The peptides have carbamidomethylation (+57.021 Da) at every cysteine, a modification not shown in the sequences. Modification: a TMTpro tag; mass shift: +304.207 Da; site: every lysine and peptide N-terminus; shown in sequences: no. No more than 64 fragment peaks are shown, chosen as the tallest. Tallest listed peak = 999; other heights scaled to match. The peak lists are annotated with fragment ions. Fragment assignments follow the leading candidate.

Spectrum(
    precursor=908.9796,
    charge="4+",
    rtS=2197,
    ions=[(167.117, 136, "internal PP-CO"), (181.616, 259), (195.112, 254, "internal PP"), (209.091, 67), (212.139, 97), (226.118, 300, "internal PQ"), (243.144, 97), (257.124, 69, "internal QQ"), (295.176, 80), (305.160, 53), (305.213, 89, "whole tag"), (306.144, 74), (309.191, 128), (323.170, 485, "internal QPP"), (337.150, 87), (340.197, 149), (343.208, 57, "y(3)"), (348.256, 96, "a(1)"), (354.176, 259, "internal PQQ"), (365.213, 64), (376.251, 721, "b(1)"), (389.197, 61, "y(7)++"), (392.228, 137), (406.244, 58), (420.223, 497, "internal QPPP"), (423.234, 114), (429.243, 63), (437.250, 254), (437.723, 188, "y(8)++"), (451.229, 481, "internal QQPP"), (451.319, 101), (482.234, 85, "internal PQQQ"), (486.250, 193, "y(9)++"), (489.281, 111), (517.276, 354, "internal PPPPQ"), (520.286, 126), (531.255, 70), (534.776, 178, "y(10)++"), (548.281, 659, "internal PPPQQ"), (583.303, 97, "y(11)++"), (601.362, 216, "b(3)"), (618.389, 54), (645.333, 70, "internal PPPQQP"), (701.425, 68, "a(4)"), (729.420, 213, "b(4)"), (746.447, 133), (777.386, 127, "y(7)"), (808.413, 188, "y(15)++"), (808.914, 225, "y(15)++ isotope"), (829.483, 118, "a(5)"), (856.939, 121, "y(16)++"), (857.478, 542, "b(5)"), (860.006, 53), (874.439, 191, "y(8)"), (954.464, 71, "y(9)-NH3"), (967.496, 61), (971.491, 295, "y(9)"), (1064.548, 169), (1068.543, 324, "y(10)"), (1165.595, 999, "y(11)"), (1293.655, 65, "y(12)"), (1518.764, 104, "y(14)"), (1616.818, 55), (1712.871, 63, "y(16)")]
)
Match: APQQQPPPQQPPPPQPPPQQPPPPPSYSPAR, 0.90
PTMs: only the fixed ones
Formula: C160[13C]7H251N43[15N]2O46
Cleavages seen: 14 of 30
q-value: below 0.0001
Protein's organism: Homo sapiens

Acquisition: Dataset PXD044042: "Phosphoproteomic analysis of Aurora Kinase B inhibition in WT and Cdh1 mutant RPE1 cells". The specimen is from Homo sapiens. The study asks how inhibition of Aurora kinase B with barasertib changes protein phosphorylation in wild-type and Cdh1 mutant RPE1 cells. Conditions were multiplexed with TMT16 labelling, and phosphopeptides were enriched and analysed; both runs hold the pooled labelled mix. Sample details: strain: RPE1; material: cells; tmt mix: wild type and Cdh1 mutant, barasertib and untreated. Digested with trypsin. Peptides were fragmented with HCD and the spectra were recorded on Orbitrap Eclipse.